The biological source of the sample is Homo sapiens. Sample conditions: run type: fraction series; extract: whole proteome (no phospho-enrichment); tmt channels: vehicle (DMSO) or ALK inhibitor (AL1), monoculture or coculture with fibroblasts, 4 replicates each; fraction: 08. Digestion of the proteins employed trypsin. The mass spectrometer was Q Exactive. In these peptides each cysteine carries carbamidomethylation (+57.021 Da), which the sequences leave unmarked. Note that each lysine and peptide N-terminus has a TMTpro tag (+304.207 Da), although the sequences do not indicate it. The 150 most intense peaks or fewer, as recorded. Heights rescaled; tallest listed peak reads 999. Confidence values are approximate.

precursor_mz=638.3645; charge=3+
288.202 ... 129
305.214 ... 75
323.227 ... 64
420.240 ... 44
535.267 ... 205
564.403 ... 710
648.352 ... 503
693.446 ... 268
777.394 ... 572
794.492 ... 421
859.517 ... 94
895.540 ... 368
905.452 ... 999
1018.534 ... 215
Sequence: DDLEQLTTEIK (very strong)
Molecular formula: C71[13C]14H143N15[15N]4O29; Error: +3.5 ppm; Explained intensity: 94%; Precursor neutral mass: 1912.072 Da
Identified fragments:
ion	m/z
cleaved tag	305.214
b1	420.240
b2	535.267
y2	564.403
b3	648.352
y3	693.446
b4	777.394
y4	794.492
y5	895.540
b5	905.452
b6	1018.534